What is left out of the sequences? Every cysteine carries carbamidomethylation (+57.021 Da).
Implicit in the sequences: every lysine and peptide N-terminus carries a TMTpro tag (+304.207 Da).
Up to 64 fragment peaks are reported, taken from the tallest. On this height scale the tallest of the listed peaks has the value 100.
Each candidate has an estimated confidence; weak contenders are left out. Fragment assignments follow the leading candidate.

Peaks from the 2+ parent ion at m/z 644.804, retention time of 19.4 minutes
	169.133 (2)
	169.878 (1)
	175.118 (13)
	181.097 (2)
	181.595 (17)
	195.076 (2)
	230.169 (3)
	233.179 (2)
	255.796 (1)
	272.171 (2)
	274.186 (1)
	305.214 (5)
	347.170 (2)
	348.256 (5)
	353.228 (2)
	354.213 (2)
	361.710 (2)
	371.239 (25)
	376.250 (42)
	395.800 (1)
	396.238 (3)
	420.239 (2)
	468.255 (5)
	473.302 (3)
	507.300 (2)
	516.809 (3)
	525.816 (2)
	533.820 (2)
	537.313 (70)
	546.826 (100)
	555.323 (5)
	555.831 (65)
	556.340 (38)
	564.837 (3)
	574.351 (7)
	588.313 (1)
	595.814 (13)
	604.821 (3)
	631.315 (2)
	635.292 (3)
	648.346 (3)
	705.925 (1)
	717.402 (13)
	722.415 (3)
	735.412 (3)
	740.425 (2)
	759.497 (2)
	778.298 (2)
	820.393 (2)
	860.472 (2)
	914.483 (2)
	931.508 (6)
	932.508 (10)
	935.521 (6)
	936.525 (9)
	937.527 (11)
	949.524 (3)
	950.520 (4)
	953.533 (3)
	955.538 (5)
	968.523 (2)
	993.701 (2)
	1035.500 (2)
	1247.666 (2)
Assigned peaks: {"y5-H3PO4": 537.313, "b1": 376.250, "b3-H3PO4": 556.340, "y3": 371.239, "y1": 175.118, "p-H3PO4++": 595.814, "a1": 348.256, "intact tag": 305.214, "y5": 635.292, "b2": 473.302, "y3-NH3": 354.213, "b5-H3PO4": 820.393, "y3-H2O": 353.228, "y2": 274.186}
Shortlist:
1. APT[Phospho]PS[Phospho]PVR 99%
Molecular formula: C44[13C]7H88N12[15N]2O20P2 | Calculated mass: 1287.5950 Da | Protein: Titin (Ttn, A2ASS6) | Taxon: Mus musculus | Neutral mass: 1287.593 Da

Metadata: Derived from Mus musculus. Sample details: strain: Collaborative Cross strains (mixed in multiplex); material: heart; treatment: fasted 6 hours; extract: Fe-NTA phosphopeptide enrichment; multiplexed samples: male and female mice of 58 Collaborative Cross strains plus pooled reference. Peptides were generated by digestion with trypsin. Tandem mass spectra were obtained by HCD.